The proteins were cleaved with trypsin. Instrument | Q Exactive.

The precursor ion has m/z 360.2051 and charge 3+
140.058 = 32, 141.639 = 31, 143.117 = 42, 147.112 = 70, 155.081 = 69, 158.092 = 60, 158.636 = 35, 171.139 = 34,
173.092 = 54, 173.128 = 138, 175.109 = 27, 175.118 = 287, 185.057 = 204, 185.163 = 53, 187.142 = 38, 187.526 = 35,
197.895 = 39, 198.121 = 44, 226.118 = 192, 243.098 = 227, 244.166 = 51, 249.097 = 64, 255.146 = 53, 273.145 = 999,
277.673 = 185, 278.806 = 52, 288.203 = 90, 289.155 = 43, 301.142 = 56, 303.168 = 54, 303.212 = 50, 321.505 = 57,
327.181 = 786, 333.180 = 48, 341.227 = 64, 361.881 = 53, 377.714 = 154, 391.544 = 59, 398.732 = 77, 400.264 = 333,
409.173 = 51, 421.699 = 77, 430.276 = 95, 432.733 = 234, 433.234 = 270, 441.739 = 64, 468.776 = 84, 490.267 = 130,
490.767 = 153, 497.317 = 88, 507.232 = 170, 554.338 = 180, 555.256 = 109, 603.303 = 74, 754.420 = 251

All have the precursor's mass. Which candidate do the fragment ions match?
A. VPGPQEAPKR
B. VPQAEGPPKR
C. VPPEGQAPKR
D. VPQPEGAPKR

B, peptide VPQAEGPPKR. b and y ions matched in the spectrum: 5 for A, 10 for B, 5 for C and 7 for D.

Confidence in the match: 99%
Fragment annotation:
158.092	y1-NH3
175.118	y1
277.673	y5++
303.212	y2
327.181	y9+++
377.714	y7++
400.264	y3
432.733	y8-H2O++
441.739	y8++
490.267	y9++
490.767	y9++ isotope
497.317	y4
554.338	y5
754.420	y7